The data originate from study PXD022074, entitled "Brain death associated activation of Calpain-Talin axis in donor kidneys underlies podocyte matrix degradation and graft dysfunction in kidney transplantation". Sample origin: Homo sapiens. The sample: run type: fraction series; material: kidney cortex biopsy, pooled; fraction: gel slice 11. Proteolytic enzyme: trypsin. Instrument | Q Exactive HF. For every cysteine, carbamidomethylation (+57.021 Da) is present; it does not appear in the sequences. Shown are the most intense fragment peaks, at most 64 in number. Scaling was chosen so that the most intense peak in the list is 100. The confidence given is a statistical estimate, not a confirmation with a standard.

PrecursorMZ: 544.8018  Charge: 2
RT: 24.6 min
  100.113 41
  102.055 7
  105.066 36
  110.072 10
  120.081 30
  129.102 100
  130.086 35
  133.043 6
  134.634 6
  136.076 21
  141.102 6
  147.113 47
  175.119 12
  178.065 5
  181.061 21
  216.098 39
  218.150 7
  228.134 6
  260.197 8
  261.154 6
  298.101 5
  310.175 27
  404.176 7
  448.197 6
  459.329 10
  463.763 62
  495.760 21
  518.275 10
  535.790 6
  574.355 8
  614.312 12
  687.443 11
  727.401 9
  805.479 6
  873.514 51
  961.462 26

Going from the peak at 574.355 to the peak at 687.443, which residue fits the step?
Subtraction gives 113.088, which matches the residue mass of leucine or isoleucine (L/I) (113.084).

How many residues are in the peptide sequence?
10 residues long.

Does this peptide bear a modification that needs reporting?
No, there is none to report.

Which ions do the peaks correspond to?
147.11 y1 +K
260.20 y2 +I
459.33 y4 +KA
574.36 y5 +D
687.44 y6 +I
216.10 b2 +SQ
129.10 y1-18
130.09 y1-17
535.79 precursor-18^2+
102.06 E immonium

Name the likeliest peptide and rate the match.
SQGEIDKAIK
Certainty: 0.99
Competing matches: none in contention

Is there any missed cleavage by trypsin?
Cleavage did not occur after K7; the total is 1.